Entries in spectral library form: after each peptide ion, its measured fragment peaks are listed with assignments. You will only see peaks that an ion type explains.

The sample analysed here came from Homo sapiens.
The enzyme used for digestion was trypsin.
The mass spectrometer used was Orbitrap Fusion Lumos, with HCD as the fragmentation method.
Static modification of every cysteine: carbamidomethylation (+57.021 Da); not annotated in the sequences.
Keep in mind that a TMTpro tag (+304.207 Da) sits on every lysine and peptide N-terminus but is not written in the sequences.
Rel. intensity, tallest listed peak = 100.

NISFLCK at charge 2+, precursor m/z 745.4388
120.081	7	Imm-F
305.214	34	whole tag
391.262	12	a1
419.257	100	b1
451.320	83	y1
504.347	33	a2
532.342	68	b2
591.380	7	a3
601.363	9	b3-18
611.351	89	y2
619.374	55	b3
724.435	69	y3
736.433	14	precursor-18^2
736.925	27	precursor-17^2
738.448	22	a4
748.431	25	b4-18
766.442	69	b4
851.531	12	a5
871.503	42	y4
879.526	85	b5
940.523	6	y5-18
958.536	88	y5
1011.562	11	a6
1039.557	31	b6
1071.619	35	y6
Confidence in the match: 99%

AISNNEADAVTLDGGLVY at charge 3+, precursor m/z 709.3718
136.076	37	Imm-Y
182.081	32	y1
281.149	21	y2
305.214	26	whole tag
376.252	26	b1
489.335	100	b2
576.367	33	b3
690.411	66	b4
804.452	20	b5
933.495	32	b6
1004.529	20	b7
1119.557	17	b8
1190.598	17	b9
Confidence in the match: 99%

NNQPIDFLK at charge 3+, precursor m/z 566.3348
120.081	14	Imm-F
183.149	24	int(PI-28)
211.144	4	int(PI)
235.108	6	int(DF-28)
263.103	2	int(DF)
305.215	10	whole tag
326.171	38	int(PID)
419.258	24	b1
451.321	71	y1
473.240	3	int(PIDF)
505.306	3	a2
516.274	5	b2-17
518.822	1	y6^2
533.301	22	b2
564.405	37	y2
633.365	17	a3
644.333	12	b3-17
661.359	100	b3
711.473	24	y3
808.489	3	y4-18
826.499	45	y4
843.502	1	a5
871.496	3	b5
939.584	5	y5
969.496	5	b6-17
986.522	18	b6
1036.636	6	y6
1133.590	2	b7
Confidence in the match: 99%

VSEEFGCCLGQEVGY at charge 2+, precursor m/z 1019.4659
120.081	30	Imm-F
136.076	14	Imm-Y
182.081	15	y1
186.087	23	int(GQ)
201.123	15	int(EV-28)
229.118	6	int(EV)
239.102	22	y2
240.098	7	int(QE-18)
246.127	8	int(CL-28)
258.108	14	int(QE)
274.121	9	int(CL)
315.130	29	int(GQE)
331.143	6	int(CLG)
376.288	9	a1
404.283	38	b1
459.201	7	int(CLGQ)
491.315	12	b2
620.358	24	b3
721.407	7	a4
749.400	100	b4
868.473	13	a5
896.468	67	b5
935.479	7	b6-18
953.489	56	b6
1085.525	29	a7
1113.520	61	b7
1245.554	20	a8
1273.551	65	b8
1358.637	15	a9
1386.634	41	b9
1443.655	29	b10
1571.709	7	b11
Confidence in the match: 99%

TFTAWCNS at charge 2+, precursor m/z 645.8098
159.092	59	Imm-W
202.082	9	y2-18
203.066	17	y2-17
220.093	8	y2
275.081	11	int(CN)
305.215	4	whole tag
347.117	6	int(WC)
362.113	6	y3-18
363.097	18	y3-17
380.124	7	y3
406.263	14	b1
535.320	3	b2-18
553.331	15	b2
626.384	5	a3
636.368	13	b3-18
654.379	46	b3
697.421	15	a4
707.405	18	b4-18
725.415	100	b4
883.499	17	a5
911.494	21	b5
1043.529	4	a6
1071.524	4	b6
Confidence in the match: 99%

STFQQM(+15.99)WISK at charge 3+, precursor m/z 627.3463
120.081	16	Imm-F
159.092	40	Imm-W
257.124	6	int(QQ)
276.101	4	int(QM(+15.99))
276.134	3	int(FQ)
305.214	4	whole tag
306.127	6	int(M(+15.99)W-28)
334.122	3	int(M(+15.99)W)
392.247	6	b1
447.206	2	int(M(+15.99)WI)
451.320	24	y1
475.284	7	b2-18
493.294	28	b2
538.352	100	y2
612.368	6	a3
622.353	4	b3-18
640.363	34	b3
651.436	35	y3
740.426	5	a4
768.421	32	b4
837.515	16	y4
868.484	4	a5
879.454	2	b5-17
896.479	20	b5
920.553	2	y5-64
979.516	6	b6-64
1026.489	3	b6-17
1043.514	17	b6
Confidence in the match: 99%